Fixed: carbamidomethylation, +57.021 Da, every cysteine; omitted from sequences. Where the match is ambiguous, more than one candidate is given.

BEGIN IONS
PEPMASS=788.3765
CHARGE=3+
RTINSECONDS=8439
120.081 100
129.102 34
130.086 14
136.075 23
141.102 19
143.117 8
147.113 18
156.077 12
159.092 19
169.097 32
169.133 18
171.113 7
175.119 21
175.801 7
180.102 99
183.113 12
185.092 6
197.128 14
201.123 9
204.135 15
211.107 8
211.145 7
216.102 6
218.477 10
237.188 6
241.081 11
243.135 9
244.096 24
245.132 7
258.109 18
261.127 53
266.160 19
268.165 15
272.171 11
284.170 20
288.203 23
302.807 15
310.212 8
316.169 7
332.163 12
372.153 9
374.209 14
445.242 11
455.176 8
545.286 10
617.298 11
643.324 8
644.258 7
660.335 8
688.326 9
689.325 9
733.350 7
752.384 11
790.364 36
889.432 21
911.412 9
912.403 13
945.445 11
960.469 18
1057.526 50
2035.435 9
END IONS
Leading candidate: LM(ox)LAN(deam)GAQEVDFPAVGGMNFHK
How sure: 95%
PTMs: oxidation on M2 and deamidation on N5 | Formula: C104H159N27O32S2 | Theoretical neutral mass: 2362.1086 Da | Error: -0.4 ppm | Intensity explained: 49% | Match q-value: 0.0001 | Source protein: L-serine dehydratase (sdaB, B4ET10)
Peak labels:
mz,ion
120.081,imm. F
261.127,b2
1057.526,y10
790.364,y7
129.102,y1-18
889.432,y8
284.170,y2
266.160,y2-18
147.113,y1
960.469,y9
268.165,PAV internal
130.086,y1-17
197.128,b2-64
374.209,b3
332.163,M(ox)LA internal
445.242,b4
945.445,b9
617.298,b6
545.286,y4
688.326,b7
372.153,N(deam)GAQ internal
660.335,a7
310.212,b3-64
733.350,y6

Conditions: Species in the dataset: Candida albicans and Proteus mirabilis HI4320. The peptides result from digestion with trypsin. The data come from Q Exactive HF.